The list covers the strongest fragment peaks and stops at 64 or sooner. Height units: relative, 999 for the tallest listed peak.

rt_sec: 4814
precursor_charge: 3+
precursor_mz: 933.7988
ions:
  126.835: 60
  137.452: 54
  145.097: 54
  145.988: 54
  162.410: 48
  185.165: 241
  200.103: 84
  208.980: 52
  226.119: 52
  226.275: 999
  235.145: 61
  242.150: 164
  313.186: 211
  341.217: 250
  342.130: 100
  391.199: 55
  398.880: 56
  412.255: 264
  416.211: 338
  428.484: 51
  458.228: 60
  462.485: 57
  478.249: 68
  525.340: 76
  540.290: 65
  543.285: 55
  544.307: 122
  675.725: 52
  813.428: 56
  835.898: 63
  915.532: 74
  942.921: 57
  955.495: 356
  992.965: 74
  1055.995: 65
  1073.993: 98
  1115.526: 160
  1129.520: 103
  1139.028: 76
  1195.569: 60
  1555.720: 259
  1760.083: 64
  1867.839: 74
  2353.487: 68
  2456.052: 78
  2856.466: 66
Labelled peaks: y(4) = 416.211, y(5) +K = 544.307, y(9) = 955.495, y(9)++ = 478.249, y(10) +C[+57.0215] = 1115.526, y(14) = 1555.720, y(17)++ +QSN = 942.921, y(19)++ +YV = 1073.993, b(3) +VLQ = 341.217, b(4) +A = 412.255, b(5) +I = 525.340, b(8) +QYV = 915.532, y(17)-NH3 = 1867.839, y(20)-NH3++ = 1129.520, a(2) = 185.165, int QA = 200.103, int PAG = 226.119, int LQ = 242.150, int LQA = 313.186, int PDE = 342.130, int QYV = 391.199, int PAGWK = 540.290
Peptide candidates:
#1 VLQAIQYVQSNPDEVC[+57.0215]PAGWKPGDK - 90%
Formula: C124H191N33O39S | Calculated mass: 2798.3698 Da | Explained intensity: 58% | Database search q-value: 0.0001 | Precursor neutral mass: 2798.375 Da

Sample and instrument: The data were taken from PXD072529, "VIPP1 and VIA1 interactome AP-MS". The study covers Synechocystis sp. PCC 6803 and Chlamydomonas reinhardtii. Recorded for this sample: extract: co-immunoprecipitation eluate, in-gel trypsin digest. Protein digestion was performed with trypsin. Fragmented using HCD.